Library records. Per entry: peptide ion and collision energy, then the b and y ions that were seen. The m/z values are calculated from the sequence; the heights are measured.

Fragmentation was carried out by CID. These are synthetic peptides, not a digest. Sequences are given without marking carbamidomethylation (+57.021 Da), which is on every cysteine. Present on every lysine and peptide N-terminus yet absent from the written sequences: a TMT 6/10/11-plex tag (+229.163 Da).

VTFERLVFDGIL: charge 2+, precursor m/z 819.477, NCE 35
```text
329.239 1 (b1)
537.829 2 (b7^2)
577.355 1 (b3)
611.363 5 (b8^2)
668.877 100 (b9^2)
697.388 8 (b10^2)
706.397 4 (b4)
753.930 10 (b11^2)
932.556 2 (y8)
1074.651 2 (b7)
1221.719 1 (b8)
1309.715 3 (y11)
```

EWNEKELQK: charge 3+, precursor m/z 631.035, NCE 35
```text
359.213 23 (b1)
376.276 24 (y1)
504.334 24 (y2)
545.292 11 (b2)
552.363 72 (y5^2)
573.321 31 (b5^2)
616.884 21 (y6^2)
617.418 40 (y3)
637.843 34 (b6^2)
659.335 11 (b3)
673.906 26 (y7^2)
694.385 23 (b7^2)
746.461 16 (y4)
758.414 49 (b8^2)
766.945 100 (y8^2)
788.378 36 (b4)
1103.719 4 (y5)
1145.635 1 (b5)
1274.678 2 (b6)
1387.762 2 (b7)
```

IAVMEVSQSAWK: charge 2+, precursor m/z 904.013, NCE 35
```text
343.254 39 (b1)
376.276 36 (y1)
414.291 54 (b2)
513.360 84 (b3)
562.355 52 (y2)
633.392 31 (y3)
644.400 41 (b4)
720.424 58 (y4)
732.890 6 (y11^2)
773.443 100 (b5)
848.483 21 (y5)
872.511 82 (b6)
935.515 98 (y6)
959.543 33 (b7)
1034.583 56 (y7)
1087.602 21 (b8)
1163.626 47 (y8)
1174.634 23 (b9)
1245.671 10 (b10)
1294.666 64 (y9)
1393.735 38 (y10)
1431.750 16 (b11)
1464.772 51 (y11)
```

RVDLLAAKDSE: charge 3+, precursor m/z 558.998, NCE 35
```text
193.639 4 (b1^2)
300.687 100 (b3^2)
357.229 19 (b4^2)
413.771 35 (b5^2)
449.290 31 (b6^2)
485.340 15 (b2)
600.367 4 (b3)
663.437 12 (b8^2)
707.377 12 (y4)
713.451 8 (b4)
720.951 8 (b9^2)
778.414 19 (y5)
826.535 4 (b5)
849.452 19 (y6)
962.536 8 (y7)
1075.620 23 (y8)
```

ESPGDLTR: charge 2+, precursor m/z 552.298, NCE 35
```text
175.119 11 (y1)
276.167 2 (y2)
359.213 14 (b1)
389.251 77 (y3)
446.245 14 (b2)
504.278 2 (y4)
561.299 2 (y5)
600.319 3 (b4)
658.352 11 (y6)
715.346 100 (b5)
745.384 17 (y7)
828.430 13 (b6)
929.478 13 (b7)
```

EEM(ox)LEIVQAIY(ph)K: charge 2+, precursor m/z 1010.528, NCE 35
```text
359.213 17 (b1)
376.276 41 (y1)
488.255 36 (b2)
515.780 12 (y6^2)
572.322 6 (y7^2)
619.305 83 (y2)
635.291 14 (b3)
636.844 7 (y8^2)
693.386 5 (y9^2)
732.389 52 (y3)
748.375 26 (b4)
766.904 6 (y10^2)
803.427 97 (y4)
831.425 7 (y11^2)
877.417 70 (b5)
931.485 46 (y5)
990.502 100 (b6)
1030.554 85 (y6)
1089.570 75 (b7)
1143.638 64 (y7)
1217.629 45 (b8)
1272.680 17 (y8)
1288.666 41 (b9)
1385.764 16 (y9)
1401.750 43 (b10)
1532.800 18 (y10)
1644.779 15 (b11)
1661.842 7 (y11)
```